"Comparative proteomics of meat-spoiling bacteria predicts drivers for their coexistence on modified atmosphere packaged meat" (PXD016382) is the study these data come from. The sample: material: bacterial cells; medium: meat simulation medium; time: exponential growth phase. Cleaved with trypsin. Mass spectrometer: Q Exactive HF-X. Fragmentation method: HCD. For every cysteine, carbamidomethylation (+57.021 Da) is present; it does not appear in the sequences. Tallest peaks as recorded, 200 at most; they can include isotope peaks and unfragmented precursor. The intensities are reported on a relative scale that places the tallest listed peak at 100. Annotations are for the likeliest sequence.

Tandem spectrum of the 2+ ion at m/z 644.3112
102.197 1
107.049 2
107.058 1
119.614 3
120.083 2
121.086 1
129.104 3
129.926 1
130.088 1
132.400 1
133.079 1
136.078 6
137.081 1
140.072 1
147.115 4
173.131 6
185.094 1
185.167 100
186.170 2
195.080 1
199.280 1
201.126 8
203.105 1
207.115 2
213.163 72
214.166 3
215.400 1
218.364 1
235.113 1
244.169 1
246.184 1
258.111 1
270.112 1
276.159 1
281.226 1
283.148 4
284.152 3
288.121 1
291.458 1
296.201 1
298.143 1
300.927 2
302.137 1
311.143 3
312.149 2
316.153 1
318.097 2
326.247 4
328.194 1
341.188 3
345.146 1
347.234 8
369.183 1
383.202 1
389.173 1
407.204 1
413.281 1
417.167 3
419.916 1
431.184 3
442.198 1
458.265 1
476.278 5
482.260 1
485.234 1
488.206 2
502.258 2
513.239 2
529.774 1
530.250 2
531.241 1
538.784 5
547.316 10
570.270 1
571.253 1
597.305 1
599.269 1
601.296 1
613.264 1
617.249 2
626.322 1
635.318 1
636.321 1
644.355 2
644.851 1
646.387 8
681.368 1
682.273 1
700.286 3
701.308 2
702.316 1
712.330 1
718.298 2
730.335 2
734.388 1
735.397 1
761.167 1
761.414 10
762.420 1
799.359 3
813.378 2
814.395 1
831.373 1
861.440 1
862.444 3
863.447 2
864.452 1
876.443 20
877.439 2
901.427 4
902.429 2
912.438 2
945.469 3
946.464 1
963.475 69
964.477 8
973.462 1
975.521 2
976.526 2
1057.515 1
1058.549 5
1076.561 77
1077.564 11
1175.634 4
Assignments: 147.12 y1, 276.16 y2, 407.20 y3, 570.27 y4, 701.31 y5, 814.40 y6, 901.43 y7, 1057.52 y9, 288.12 b3, 129.10 y1-H2O, 130.09 y1-NH3, 270.11 b3-H2O, 369.18 b4-H2O, 203.11 a2, 136.08 immonium Y, 137.08 immonium Y 13C, 702.32 y5 13C, 902.43 y7 13C
Candidates:
* ETGVSIMYMEK: probable
Chemical formula: C55H90N12O19S2
Error: +14.9 ppm
Matched intensity: 6%
Cleavages seen: 9 of 10
Taxon: Carnobacterium divergens
Measured neutral mass: 1286.608 Da
Stretches of unproven order: E1-T2
Looks chimeric with: LVISDDVAETVK, 2+, precursor 644.86. Ions: 213.16 b2, 246.18 y2, 326.25 b3, 347.23 y3, 413.28 b4, 476.28 y4, 547.32 y5, 646.39 y6, 761.41 y7, 876.44 y8, 963.48 y9, 1076.56 y10, 1175.63 y11